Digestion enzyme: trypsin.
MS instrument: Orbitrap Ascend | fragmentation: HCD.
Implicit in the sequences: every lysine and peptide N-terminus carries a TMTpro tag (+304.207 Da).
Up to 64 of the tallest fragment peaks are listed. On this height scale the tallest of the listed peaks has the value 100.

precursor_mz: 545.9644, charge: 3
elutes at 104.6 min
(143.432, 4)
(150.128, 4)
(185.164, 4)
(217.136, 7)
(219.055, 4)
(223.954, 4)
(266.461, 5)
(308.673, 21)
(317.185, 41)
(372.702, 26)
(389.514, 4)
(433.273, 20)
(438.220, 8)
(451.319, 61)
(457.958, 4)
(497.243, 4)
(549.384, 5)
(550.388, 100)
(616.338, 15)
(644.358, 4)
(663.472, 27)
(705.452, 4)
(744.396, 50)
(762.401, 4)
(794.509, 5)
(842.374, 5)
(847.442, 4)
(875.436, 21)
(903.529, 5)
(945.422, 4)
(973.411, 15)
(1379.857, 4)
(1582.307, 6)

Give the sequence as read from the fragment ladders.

In neutral form, the 3+ precursor at m/z 545.9644 has a mass of 1634.871 Da.

y series, C-terminal end first, starting from the mass of water plus a proton (19.018):
y1 451.319: +432.301 = K(+304.21)
y2 550.388: +99.069 = V
y3 663.472: +113.084 = L/I
y4 794.509: +131.037 = M
Delta (MH+ - last y): 841.37 = an unresolved gap

Reading from the N-terminal end, the b series starts at a proton (1.007):
b1 433.273: +432.266 = Q with the terminal +304.21
b? 842.374: +409.101 = an unresolved gap
b? 973.411: +131.037 = M
Gap from the last b ion to MH+ - H2O: 644.46 = an unresolved gap

These steps get as far as Q<gap 409.101>MLVK, leaving the gaps open. L stands for leucine or isoleucine, which have the same mass.

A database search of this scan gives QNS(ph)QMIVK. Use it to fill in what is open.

409.101 = NS(ph)Q (calculated 409.100)
The whole peptide comes to 1634.871 Da, against 1634.871 measured.

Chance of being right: 99%
Ion assignments:
ion	m/z
b1	433.273
y1	451.319
y2	550.388
b3-H3PO4	616.338
y3	663.472
b4-H3PO4	744.396
y4	794.509
b4	842.374
b5-H3PO4	875.436
a5	945.422
b5	973.411